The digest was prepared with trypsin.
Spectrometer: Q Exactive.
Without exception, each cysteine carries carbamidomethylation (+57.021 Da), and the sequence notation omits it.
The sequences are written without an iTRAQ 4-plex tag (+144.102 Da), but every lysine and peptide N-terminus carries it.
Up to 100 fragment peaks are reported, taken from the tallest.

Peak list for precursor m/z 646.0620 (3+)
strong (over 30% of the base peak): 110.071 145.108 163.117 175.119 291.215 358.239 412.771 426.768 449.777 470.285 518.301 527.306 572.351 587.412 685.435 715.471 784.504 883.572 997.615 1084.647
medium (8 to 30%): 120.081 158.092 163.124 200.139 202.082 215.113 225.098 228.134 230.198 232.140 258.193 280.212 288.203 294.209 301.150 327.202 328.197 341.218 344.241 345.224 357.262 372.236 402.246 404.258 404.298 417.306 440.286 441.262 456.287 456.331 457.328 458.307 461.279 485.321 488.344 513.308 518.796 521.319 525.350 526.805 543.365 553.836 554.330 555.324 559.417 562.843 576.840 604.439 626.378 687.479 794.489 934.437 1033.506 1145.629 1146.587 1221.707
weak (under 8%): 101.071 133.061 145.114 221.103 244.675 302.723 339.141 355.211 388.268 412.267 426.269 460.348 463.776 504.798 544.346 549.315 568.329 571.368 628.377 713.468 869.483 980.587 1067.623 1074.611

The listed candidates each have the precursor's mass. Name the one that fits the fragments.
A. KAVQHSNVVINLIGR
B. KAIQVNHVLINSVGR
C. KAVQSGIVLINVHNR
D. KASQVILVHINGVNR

Answer: A
Matched b and y ions stand at 23 for A, 5 for B, 9 for C and 4 for D.

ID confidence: confident, 99%
Annotation: imm(Q) = 101.07, imm(H) = 110.07, intact tag = 145.11, y1-NH3 = 158.09, y1 = 175.12, internal VQ-CO = 200.14, internal SN = 202.08, y2-NH3 = 215.11, internal HS = 225.10, internal VQ = 228.13, y2 = 232.14, b2 2+ = 244.68, b3 2+ = 294.21, internal SNV = 301.15, internal VIN = 327.20, y3-NH3 = 328.20, internal HSN = 339.14, internal INL = 341.22, y3 = 345.22, b4 2+ = 358.24, b1 = 417.31, internal NVVI = 426.27, b5 2+ = 426.77, internal VINL = 440.29, y4 = 458.31, a2 = 460.35, b6-H2O 2+ = 461.28, b6 2+ = 470.29, b2 = 488.34, b7-H2O 2+ = 518.30, b7-NH3 2+ = 518.80, b7 2+ = 527.31, y5-NH3 = 555.32, a3 = 559.42, b8-NH3 2+ = 568.33, y5 = 572.35, b8 2+ = 576.84, b3 = 587.41, b9 2+ = 626.38, y6 = 685.44, a4 = 687.48, b4 = 715.47, y7 = 784.50, y8 = 883.57, y9-NH3 = 980.59, y9 = 997.62, y10-NH3 = 1067.62, y10 = 1084.65, y11 = 1221.71